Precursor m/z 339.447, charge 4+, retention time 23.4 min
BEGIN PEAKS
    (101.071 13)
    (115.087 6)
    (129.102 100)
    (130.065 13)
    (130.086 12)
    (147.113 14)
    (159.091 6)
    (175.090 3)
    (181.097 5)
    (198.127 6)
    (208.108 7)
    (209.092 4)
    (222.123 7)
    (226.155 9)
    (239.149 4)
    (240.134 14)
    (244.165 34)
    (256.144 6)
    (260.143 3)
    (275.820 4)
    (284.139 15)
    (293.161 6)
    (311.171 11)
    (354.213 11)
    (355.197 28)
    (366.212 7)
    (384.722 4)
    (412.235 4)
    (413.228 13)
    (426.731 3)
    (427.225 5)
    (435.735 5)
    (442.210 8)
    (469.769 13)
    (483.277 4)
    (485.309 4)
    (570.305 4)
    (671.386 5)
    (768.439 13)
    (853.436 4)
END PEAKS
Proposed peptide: QKAMKPWIQPK
Estimated probability: 99%
Chemical formula: C63H103N17O14S; Matched intensity: 78%; From protein: Alpha-S2-casein (CSN1S2, P02663); Species: Bos taurus; Order taken from the database: Q1-K5, I8-Q9
Fragment matches: y(1)+ (147.113), y(2)+ (244.165), y(4)+ (485.309), y(5)+ (671.386), y(6)+ (768.439), y(6)++ (384.722), b(7)++ (435.735), y(1)-H2O+ (129.102), y(1)-NH3+ (130.086), y(2)-H2O+ (226.155), y(3)-H2O+ (354.213), y(3)-NH3+ (355.197), b(2)-H2O+ (239.149), b(2)-NH3+ (240.134), b(3)-NH3+ (311.171), b(4)-NH3+ (442.210), b(5)-NH3+ (570.305), b(7)-NH3+ (853.436), b(7)-H2O++ (426.731), b(7)-NH3++ (427.225), b(8)-H2O++ (483.277), a(1)+ (101.071), internal PW-CO (256.144), internal MK (260.143), internal PW (284.139), internal KPW (412.235), immonium W (159.091)

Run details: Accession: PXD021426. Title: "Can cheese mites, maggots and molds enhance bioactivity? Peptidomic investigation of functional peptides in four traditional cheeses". Species in the dataset: Bos taurus and Ovis aries. Sample conditions: material: cheese; extract: water extract, Folch upper phase, C18 SPE peptides. Proteolysis was carried out with trypsin. The mass spectrometer was Q Exactive.